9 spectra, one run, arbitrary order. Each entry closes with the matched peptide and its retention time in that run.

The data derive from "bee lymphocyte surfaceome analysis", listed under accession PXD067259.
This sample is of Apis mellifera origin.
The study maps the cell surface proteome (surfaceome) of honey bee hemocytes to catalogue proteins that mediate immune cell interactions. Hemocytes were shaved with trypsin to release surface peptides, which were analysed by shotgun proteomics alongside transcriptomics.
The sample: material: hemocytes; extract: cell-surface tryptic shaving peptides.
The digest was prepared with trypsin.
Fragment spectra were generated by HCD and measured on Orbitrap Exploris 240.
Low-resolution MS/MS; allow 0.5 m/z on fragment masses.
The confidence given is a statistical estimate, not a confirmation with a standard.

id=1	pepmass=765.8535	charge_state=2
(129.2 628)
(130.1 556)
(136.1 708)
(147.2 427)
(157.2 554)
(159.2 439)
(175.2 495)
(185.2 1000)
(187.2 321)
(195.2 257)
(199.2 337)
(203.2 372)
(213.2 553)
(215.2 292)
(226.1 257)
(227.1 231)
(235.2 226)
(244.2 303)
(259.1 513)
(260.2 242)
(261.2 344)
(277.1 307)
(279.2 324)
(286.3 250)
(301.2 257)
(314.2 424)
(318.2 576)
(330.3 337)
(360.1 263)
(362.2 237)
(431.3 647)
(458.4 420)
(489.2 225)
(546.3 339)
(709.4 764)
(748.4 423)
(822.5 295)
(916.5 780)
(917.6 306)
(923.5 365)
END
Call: TTEM[Oxidation]ETIYDLGNK, probability 0.99
Peaks accounted for:
147.2	y(1)
261.2	y(2)
318.2	y(3)
431.3	y(4)
546.3	y(5)
709.4	y(6)
822.5	y(7)
923.5	y(8)
203.2	b(2)
129.2	y(1)-H2O
301.2	y(3)-NH3
185.2	b(2)-H2O
314.2	b(3)-H2O
175.2	a(2)
136.1	immonium Y
Recorded at 21.7 min

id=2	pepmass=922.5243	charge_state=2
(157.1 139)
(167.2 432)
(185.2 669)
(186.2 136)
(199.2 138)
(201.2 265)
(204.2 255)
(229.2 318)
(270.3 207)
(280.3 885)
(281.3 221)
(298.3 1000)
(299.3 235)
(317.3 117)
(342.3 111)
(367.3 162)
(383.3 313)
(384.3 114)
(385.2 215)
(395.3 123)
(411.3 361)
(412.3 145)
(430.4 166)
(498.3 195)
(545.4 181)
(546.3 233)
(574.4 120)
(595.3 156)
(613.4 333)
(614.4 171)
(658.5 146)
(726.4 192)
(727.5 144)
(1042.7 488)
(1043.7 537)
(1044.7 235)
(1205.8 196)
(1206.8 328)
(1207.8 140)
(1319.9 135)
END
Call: VEPSIIYPTSVIDLIGK, probability 0.99
Peaks accounted for:
204.2	y(2)
317.3	y(3)
430.4	y(4)
545.4	y(5)
658.5	y(6)
1042.7	y(10)
1205.8	y(11)
229.2	b(2)
395.3	b(4)-H2O
201.2	a(2)
298.3	a(3)
385.2	a(4)
498.3	a(5)
Recorded at 50.1 min

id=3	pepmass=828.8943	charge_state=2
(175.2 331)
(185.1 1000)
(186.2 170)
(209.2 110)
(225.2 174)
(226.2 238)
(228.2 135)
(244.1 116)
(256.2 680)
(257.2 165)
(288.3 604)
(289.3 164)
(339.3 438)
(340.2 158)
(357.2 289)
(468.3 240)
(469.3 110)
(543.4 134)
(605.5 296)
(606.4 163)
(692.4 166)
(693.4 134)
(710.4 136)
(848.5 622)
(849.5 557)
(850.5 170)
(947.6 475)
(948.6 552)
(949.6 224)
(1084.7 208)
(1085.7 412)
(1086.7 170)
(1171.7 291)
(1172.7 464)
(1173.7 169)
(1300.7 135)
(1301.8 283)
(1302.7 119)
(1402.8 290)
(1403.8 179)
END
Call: [Acetyl]-AAATESHVNESTEIR, probability 0.99
Peaks accounted for:
175.2	y(1)
288.3	y(2)
605.5	y(5)
848.5	y(7)
947.6	y(8)
1084.7	y(9)
1171.7	y(10)
1300.7	y(11)
185.1	b(2)
256.2	b(3)
357.2	b(4)
710.4	b(7)
339.3	b(4)-H2O
468.3	b(5)-H2O
692.4	b(7)-H2O
228.2	a(3)
Recorded at 14.9 min

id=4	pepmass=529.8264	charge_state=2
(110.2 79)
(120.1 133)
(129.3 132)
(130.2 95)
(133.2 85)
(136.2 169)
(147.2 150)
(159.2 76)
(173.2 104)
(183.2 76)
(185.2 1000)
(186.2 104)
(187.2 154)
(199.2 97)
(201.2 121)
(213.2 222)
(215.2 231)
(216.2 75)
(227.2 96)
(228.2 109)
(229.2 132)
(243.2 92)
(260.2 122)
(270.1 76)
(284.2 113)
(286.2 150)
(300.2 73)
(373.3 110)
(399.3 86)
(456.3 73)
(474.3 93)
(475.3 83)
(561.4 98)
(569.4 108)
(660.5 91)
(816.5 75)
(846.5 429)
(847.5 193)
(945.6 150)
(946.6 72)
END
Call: IVGEVSTLIK, probability 0.99
Peaks accounted for:
147.2	y(1)
260.2	y(2)
373.3	y(3)
474.3	y(4)
561.4	y(5)
660.5	y(6)
846.5	y(8)
945.6	y(9)
213.2	b(2)
270.1	b(3)
399.3	b(4)
243.2	y(2)-NH3
456.3	y(4)-H2O
185.2	a(2)
847.5	y(8) iso1
946.6	y(9) iso1
Recorded at 27.9 min

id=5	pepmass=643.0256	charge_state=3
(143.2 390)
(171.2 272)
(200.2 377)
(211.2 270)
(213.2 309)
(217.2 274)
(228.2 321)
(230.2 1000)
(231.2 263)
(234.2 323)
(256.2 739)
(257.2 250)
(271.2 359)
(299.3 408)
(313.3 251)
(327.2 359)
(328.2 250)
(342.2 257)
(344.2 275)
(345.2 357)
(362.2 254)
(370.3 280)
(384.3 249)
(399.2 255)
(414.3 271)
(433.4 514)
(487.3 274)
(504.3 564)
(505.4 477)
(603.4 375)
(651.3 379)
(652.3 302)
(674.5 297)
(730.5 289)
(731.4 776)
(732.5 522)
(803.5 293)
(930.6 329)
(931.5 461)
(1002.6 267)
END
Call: AAIASATAAVVAGAAGAVAAQSK, probability 0.99
Peaks accounted for:
234.2	y(2)
362.2	y(3)
433.4	y(4)
504.3	y(5)
603.4	y(6)
674.5	y(7)
731.4	y(8)
930.6	y(11)
143.2	b(2)
256.2	b(3)
327.2	b(4)
414.3	b(5)
344.2	y(3)-H2O
345.2	y(3)-NH3
487.3	y(5)-NH3
228.2	a(3)
217.2	y(2)-NH3 or y(4)++
Recorded at 45.2 min

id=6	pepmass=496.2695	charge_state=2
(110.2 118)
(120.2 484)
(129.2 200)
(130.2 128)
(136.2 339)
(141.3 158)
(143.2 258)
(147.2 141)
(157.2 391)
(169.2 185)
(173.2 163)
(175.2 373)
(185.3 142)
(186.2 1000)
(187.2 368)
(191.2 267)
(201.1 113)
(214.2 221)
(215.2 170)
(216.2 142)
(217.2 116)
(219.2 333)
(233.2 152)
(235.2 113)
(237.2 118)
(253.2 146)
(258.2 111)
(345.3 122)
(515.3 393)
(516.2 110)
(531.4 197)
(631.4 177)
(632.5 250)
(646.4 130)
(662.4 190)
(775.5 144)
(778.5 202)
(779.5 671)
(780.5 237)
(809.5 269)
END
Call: NVFSQAIGR, probability 0.95
Peaks accounted for:
175.2	y(1)
345.3	y(3)
631.4	y(6)
778.5	y(7)
214.2	b(2)
157.2	y(1)-H2O
186.2	a(2)
120.2	immonium F
Recorded at 21.5 min

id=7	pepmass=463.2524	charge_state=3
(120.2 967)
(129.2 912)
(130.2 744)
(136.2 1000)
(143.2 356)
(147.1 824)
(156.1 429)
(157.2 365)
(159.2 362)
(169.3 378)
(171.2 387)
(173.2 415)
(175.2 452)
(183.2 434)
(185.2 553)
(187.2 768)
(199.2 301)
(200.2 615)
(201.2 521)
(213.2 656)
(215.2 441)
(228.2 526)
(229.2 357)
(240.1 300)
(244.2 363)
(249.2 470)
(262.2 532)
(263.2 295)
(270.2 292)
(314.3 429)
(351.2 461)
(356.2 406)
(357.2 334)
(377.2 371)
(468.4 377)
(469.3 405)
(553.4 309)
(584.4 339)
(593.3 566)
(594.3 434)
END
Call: KGVAINLVTDDDK, probability 0.99
Peaks accounted for:
147.1	y(1)
262.2	y(2)
377.2	y(3)
593.3	y(5)
356.2	b(4)
469.3	b(5)
129.2	y(1)-H2O
Recorded at 20.4 min

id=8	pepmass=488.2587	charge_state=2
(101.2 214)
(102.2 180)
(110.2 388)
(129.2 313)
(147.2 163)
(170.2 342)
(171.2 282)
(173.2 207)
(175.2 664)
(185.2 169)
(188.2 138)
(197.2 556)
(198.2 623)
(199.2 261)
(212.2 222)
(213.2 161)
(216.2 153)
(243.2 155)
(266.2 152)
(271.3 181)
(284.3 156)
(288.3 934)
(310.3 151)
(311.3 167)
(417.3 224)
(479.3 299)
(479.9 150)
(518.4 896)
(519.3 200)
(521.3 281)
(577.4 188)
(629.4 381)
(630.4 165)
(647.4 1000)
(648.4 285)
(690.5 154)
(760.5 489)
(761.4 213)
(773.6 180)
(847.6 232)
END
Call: QSIETEIR, probability 0.99
Peaks accounted for:
175.2	y(1)
288.3	y(2)
417.3	y(3)
518.4	y(4)
647.4	y(5)
760.5	y(6)
847.6	y(7)
216.2	b(2)
271.3	y(2)-NH3
198.2	b(2)-H2O
311.3	b(3)-H2O
101.2	a(1)
188.2	a(2)
479.3	precursor-H2O++
519.3	y(4) iso1
648.4	y(5) iso1
761.4	y(6) iso1
Recorded at 12.5 min

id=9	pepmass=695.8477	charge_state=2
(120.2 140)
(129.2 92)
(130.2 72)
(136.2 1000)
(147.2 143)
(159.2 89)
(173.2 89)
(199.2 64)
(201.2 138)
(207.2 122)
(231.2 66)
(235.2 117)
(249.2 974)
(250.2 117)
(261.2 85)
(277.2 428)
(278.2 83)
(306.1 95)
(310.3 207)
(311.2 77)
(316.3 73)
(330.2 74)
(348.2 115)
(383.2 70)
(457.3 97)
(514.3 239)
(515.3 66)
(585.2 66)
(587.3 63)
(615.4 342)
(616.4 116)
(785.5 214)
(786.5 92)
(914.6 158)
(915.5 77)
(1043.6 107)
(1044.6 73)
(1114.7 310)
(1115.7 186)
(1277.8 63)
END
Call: IYAEEGITGFYK, probability 0.99
Peaks accounted for:
147.2	y(1)
310.3	y(2)
457.3	y(3)
514.3	y(4)
615.4	y(5)
785.5	y(7)
914.6	y(8)
1043.6	y(9)
1114.7	y(10)
1277.8	y(11)
277.2	b(2)
348.2	b(3)
129.2	y(1)-H2O
330.2	b(3)-H2O
249.2	a(2)
120.2	immonium F
136.2	immonium Y
515.3	y(4) iso1
616.4	y(5) iso1
786.5	y(7) iso1
915.5	y(8) iso1
1044.6	y(9) iso1
1115.7	y(10) iso1
Recorded at 31.0 min